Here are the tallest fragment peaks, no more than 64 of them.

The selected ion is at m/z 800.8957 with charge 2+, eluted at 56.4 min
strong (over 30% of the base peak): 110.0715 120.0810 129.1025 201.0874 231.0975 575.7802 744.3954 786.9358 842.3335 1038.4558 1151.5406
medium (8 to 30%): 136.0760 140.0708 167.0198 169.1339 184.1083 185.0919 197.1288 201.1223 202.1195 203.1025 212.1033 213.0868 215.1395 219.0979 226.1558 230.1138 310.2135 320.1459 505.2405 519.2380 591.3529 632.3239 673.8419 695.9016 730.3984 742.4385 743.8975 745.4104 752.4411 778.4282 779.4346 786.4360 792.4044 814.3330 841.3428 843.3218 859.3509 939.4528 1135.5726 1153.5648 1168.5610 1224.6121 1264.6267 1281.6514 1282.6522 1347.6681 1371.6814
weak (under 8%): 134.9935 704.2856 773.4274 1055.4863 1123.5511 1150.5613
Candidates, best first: {"QTFSEEHPVLLTEA": "confident"}
PTMs: none
Calculated monoisotopic mass: 1599.7781 Da
Error: -0.8 ppm
Matched intensity: 54%
Precursor neutral mass: 1599.777 Da
Explained peaks: 110.0715 is imm(H), 120.0810 is imm(F), 169.1339 is int. PV-CO, 197.1288 is int. PV, 201.0874 is y2-H2O, 202.1195 is a2, 203.1025 is int. TE-CO, 212.1033 is b2-H2O, 213.0868 is b2-NH3, 215.1395 is int. LT, 219.0979 is y2, 230.1138 is b2, 231.0975 is int. TE, 310.2135 is int. PVL, 320.1459 is y3, 519.2380 is b9-H2O^2, 575.7802 is b10-H2O^2, 632.3239 is b11-H2O^2, 704.2856 is b6-H2O, 742.4385 is y7, 841.3428 is b7-H2O, 842.3335 is b7-NH3, 1038.4558 is b9-NH3, 1055.4863 is b9, 1150.5613 is b10-H2O, 1151.5406 is b10-NH3, 1168.5610 is b10, 1224.6121 is y11, 1264.6267 is b11-NH3, 1281.6514 is b11, 1282.6522 is b11 iso1, 1371.6814 is y12

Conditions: Species in the dataset: Escherichia coli and Homo sapiens. Experimental condition: strain: A549; material: cells. The samples were not digested with a protease. The spectra come from Orbitrap Exploris 480, and fragmentation was by HCD.